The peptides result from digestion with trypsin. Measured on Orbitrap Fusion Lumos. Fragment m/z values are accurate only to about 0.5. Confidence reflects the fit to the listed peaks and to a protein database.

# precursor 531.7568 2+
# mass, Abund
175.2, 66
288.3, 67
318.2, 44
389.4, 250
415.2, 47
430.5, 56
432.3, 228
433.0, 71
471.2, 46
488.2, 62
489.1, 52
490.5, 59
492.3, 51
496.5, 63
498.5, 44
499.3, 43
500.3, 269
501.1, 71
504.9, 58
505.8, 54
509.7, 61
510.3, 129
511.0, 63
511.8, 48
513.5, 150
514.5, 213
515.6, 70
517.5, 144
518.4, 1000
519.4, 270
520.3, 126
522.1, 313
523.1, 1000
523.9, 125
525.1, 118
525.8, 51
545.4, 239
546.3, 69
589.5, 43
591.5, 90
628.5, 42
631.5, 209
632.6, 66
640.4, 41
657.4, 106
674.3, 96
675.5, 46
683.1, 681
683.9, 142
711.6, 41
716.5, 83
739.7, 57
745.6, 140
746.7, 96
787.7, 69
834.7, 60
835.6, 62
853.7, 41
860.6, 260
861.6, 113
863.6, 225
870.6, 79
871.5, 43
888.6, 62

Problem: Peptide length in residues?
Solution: A total of 9 residues.

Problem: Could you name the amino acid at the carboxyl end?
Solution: The residue is arginine (R).

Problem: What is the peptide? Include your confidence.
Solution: SDDNIETIR, probability 0.99

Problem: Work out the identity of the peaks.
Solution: 518.4 y4; 523.1 p-H2O^2; 519.4 y4 iso1; 500.3 y4-H2O; 860.6 y7; 389.4 y3; 545.4 b5; 432.3 b4; 631.5 y5; 745.6 y6; 861.6 y7 iso1; 657.4 b6-NH3; 674.3 b6; 546.3 b5 iso1; 288.3 y2; 632.6 y5 iso1; 888.6 b8; 415.2 b4-NH3; 675.5 b6 iso1; 318.2 b3

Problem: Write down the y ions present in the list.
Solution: y2, y3, y4, y5, y6 and y7.

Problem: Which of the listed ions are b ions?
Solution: b3, b4, b5, b6 and b8.

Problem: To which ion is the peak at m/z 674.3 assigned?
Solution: m/z 674.3: b6, the first 6 residues (SDDNIE), charge 1+.

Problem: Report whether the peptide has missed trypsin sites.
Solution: The peptide contains none.